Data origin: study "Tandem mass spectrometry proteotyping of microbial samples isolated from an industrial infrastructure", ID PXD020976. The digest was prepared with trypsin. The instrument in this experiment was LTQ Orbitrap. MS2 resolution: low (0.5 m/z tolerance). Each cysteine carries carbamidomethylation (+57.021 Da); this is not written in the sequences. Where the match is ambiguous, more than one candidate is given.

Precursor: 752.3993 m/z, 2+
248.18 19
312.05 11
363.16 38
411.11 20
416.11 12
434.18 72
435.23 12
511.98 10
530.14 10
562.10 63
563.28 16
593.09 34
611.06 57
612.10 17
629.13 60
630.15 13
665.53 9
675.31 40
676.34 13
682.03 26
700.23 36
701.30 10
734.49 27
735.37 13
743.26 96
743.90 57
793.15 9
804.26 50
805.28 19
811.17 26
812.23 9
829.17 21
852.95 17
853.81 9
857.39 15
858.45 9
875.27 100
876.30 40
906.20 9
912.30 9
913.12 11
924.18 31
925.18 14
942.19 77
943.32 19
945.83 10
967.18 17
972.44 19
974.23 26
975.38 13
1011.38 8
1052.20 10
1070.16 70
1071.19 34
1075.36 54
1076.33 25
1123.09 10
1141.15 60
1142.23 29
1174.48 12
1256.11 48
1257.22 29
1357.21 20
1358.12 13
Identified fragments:
m/z 875.27: y8
m/z 743.26: precursor-H2O++
m/z 942.19: b9
m/z 434.18: y4
m/z 1070.16: b10
m/z 562.10: y5
m/z 629.13: b6
m/z 611.06: b6-H2O
m/z 1075.36: y10
m/z 804.26: y7
m/z 675.31: y6
m/z 876.30: y8 isotope
m/z 363.16: y3
m/z 700.23: b7
m/z 1071.19: b10 isotope
m/z 974.23: y9
m/z 811.17: b8-H2O
m/z 1076.33: y10 isotope
m/z 829.17: b8
m/z 411.11: b4-H2O
m/z 805.28: y7 isotope
m/z 943.32: b9 isotope
m/z 248.18: y2
m/z 612.10: b6-H2O isotope
m/z 563.28: y5 isotope
m/z 630.15: b6 isotope
m/z 975.38: y9 isotope
m/z 676.34: y6 isotope
m/z 435.23: y4 isotope
m/z 416.11: y4-H2O
m/z 1174.48: y11
m/z 312.05: b3-H2O
m/z 511.98: b5-H2O
m/z 530.14: b5
m/z 701.30: b7 isotope
m/z 812.23: b8-H2O isotope
Suggested sequence: DLTVTVAELQADTK (very strong, 99%)
PTMs: none
Chemical formula: C64H110N16O25
Precursor mass error: +0.8 ppm
Explained intensity: 68%